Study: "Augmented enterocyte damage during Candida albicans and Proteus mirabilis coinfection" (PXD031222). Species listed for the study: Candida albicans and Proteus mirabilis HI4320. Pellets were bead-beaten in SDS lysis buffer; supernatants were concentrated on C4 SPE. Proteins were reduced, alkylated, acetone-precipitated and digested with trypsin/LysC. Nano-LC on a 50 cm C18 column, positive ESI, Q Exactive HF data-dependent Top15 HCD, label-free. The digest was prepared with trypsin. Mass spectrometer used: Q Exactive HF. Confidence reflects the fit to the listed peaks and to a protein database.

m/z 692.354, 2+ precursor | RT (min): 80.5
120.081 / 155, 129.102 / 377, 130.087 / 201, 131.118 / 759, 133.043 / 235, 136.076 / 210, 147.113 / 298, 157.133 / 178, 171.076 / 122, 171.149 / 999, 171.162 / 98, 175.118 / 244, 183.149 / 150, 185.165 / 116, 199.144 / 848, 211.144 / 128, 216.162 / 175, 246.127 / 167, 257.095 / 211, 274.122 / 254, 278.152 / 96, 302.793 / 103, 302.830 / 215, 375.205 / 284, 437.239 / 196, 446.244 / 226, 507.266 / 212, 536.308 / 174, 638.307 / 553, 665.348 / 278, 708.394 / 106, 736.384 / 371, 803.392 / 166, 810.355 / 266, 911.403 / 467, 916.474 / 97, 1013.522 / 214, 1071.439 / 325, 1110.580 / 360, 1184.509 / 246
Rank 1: IC(cam)PPLEVEAPMK
Chance of being right: 0.99
Elemental formula: C61H102N14O18S2
Calculated mass: 1382.6938 Da
Share of listed intensity explained: 35%
Cleavages seen: 8 of 11
Source protein: D-2-hydroxyglutarate dehydrogenase (PMI1419, B4EX54)
Location: 539-550
Protein's organism: Proteus mirabilis
Measured neutral mass: 1382.693 Da
Order not shown by the fragments: I1-C2, E6-E8
Fragment ions: 147.113 y1; 278.152 y2; 375.205 y3; 446.244 y4; 803.392 y7; 916.474 y8; 1013.522 y9; 507.266 y9^2; 1110.580 y10; 274.122 b2; 129.102 y1-18; 130.087 y1-17; 246.127 a2; 437.239 internal PPLE; 536.308 internal PPLEV; 665.348 internal PPLEVE; 133.043 imm. C(cam)
Probable second peptide in the scan: VVLC(cam)TGDMGFGAR (2+, m/z 691.83): 175.118 y1; 199.144 b2; 638.307 y6; 810.355 y8; 911.403 y9; 1184.509 y11